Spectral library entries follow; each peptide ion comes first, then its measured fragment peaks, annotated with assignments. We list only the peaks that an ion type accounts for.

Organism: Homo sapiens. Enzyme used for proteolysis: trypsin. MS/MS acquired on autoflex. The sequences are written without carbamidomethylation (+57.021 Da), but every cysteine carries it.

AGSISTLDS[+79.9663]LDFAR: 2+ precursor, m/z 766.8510
301.184:217 "a(4)"
311.164:251 "b(4)-H2O"
329.183:153 "b(4)"
393.221:183 "y(3)"
499.251:392 "b(6)-H2O"
508.248:569 "y(4)"
517.264:118 "b(6)"
553.770:106 "y(10)-H3PO4²⁺"
612.328:326 "b(7)-H2O"
621.341:232 "y(5)"
659.302:526 "y(11)²⁺"
702.816:108 "y(12)²⁺"
717.869:220 "parent-H3PO4²⁺"
722.318:142 "y(13)-H2O²⁺"
731.331:201 "y(13)²⁺"
745.369:213 "b(8)"
757.839:147 "parent-H2O²⁺"
788.334:213 "y(6)"
805.383:928 "y(7)-H3PO4"
903.356:991 "y(7)"
918.469:436 "y(8)-H3PO4"
1016.437:813 "y(8)"
1019.516:376 "y(9)-H3PO4"
1106.550:936 "y(10)-H3PO4"
1117.488:999 "y(9)"
1204.520:616 "y(10)"
1205.527:712 "y(10) iso1"
Probability: 0.99

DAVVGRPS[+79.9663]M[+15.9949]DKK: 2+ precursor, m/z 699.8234
258.144:18 "a(3)"
275.208:41 "y(2)"
537.263:26 "y(4)"
557.805:70 "y(10)-H3PO4²⁺"
593.327:23 "y(11)-H3PO4²⁺"
597.785:19 "y(10)-H2O²⁺"
598.328:113 "b(6)"
633.302:25 "y(11)-H2O²⁺"
642.303:20 "y(11)²⁺"
650.834:999 "parent-H3PO4²⁺"
655.216:28 "PS[+79.9663]M[+15.9949]DK internal"
690.826:37 "parent-H2O²⁺"
691.312:72 "parent-NH3²⁺"
703.350:84 "y(6)-H3PO4"
801.326:38 "y(6)"
916.467:42 "y(8)-H3PO4"
1026.459:22 "b(10)-H3PO4"
1124.442:27 "b(10)"
Probability: 0.99

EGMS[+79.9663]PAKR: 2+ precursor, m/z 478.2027
270.664:62 "y(5)-H3PO4²⁺"
300.102:41 "b(3)-H2O"
303.214:116 "y(2)"
336.185:175 "y(6)-H3PO4²⁺"
364.700:178 "y(7)-H3PO4²⁺"
374.250:237 "y(3)"
387.139:69 "b(4)-H3PO4"
429.219:395 "parent-H3PO4²⁺"
454.284:51 "y(4)-NH3"
469.198:158 "parent-H2O²⁺"
471.301:999 "y(4)"
540.321:557 "y(5)-H3PO4"
638.308:98 "y(5)"
671.368:194 "y(6)-H3PO4"
683.321:44 "b(7)-H3PO4"
728.380:236 "y(7)-H3PO4"
Probability: 0.99